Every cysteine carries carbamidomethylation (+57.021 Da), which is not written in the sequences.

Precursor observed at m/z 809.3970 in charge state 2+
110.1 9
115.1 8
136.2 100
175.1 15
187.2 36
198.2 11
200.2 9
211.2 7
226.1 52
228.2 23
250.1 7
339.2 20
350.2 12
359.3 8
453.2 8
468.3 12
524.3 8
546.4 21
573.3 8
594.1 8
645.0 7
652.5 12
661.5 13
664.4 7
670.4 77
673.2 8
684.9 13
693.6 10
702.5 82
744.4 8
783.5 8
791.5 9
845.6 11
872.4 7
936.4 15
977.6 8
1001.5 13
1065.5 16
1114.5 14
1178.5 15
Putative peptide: TLPQLEQM(ox)DGNSLR - tentative or TIPQLEQM(ox)DGNSLR - tentative
Leucine and isoleucine cannot be told apart here.
Ions assigned under the best match: y(1) 175.1 | y(5) 546.4 | y(8) 936.4 | y(9) 1065.5 | y(10) 1178.5 | y(12)^2 702.5 | y(9)-H2O^2 524.3 | y(11)-H2O^2 645.0 | b(6)-H2O 664.4 | a(2) 187.2

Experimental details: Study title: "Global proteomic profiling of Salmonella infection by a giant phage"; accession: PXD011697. Sample conditions: organism: Salmonella enterica serovar Typhimurium; material: cells; medium: M9CA medium with glucose. Protein digestion was performed with trypsin. The mass spectrometer was Orbitrap Fusion Lumos. Fragments were measured at unit resolution, so match them within 0.5 m/z.